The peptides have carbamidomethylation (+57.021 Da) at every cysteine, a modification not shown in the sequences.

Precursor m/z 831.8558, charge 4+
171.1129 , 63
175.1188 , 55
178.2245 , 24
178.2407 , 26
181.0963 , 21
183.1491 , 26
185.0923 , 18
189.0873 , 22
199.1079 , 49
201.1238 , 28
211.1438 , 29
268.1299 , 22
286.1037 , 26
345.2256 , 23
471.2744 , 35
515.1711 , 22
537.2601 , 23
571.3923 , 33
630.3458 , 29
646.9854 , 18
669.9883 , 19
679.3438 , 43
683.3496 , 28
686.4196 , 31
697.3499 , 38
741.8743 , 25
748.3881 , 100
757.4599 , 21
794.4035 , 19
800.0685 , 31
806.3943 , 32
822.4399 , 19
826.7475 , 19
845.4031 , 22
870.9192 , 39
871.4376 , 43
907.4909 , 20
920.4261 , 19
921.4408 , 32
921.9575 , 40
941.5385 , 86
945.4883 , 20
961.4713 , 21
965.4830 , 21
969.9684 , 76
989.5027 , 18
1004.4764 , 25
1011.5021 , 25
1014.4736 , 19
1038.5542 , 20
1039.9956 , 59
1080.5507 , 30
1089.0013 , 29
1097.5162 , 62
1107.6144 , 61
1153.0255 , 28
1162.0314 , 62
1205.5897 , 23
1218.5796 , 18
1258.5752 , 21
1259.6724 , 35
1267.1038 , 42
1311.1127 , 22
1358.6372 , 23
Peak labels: y1 +R 175.1188, y3 +GL 345.2256, y5 +LL 571.3923, y6 +D 686.4196, y7 +A 757.4599, y9 +PS 941.5385, y9²⁺ 471.2744, y11 +PS[Phospho] 1205.5897, y13²⁺ +ST 697.3499, y11-H3PO4 1107.6144, y22-H2O²⁺ 1162.0314, b3-H3PO4 286.1037, a2 189.0873
Interpretation: DTS[Phospho]SNDINGGVEPT[Phospho]PSTVSTPS[Phospho]PSADLLGLR
Assignment confidence: unlikely
Close rivals: DTSSNDINGGVEPTPSTVS[Phospho]T[Phospho]PS[Phospho]PSADLLGLR [unlikely]; DTSSNDINGGVEPT[Phospho]PS[Phospho]TVSTPS[Phospho]PSADLLGLR [unlikely]; DTSSNDINGGVEPTPST[Phospho]VST[Phospho]PS[Phospho]PSADLLGLR [unlikely]
Positional isomers that this scan does not fully resolve.
Precursor neutral mass: 3323.394 Da

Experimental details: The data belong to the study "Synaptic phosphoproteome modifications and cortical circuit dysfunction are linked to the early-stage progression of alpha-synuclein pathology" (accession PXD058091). Species sampled: Mus musculus. Recorded for this sample: strain: C57; material: sensorimotor cortex homogenate; treatment: monomeric alpha-synuclein (control); time: 3 months post-injection; extract: phosphopeptide enrichment (PolyMAC). Proteins were cut into peptides with trypsin. Instrument: Orbitrap Fusion Lumos; fragmentation: HCD.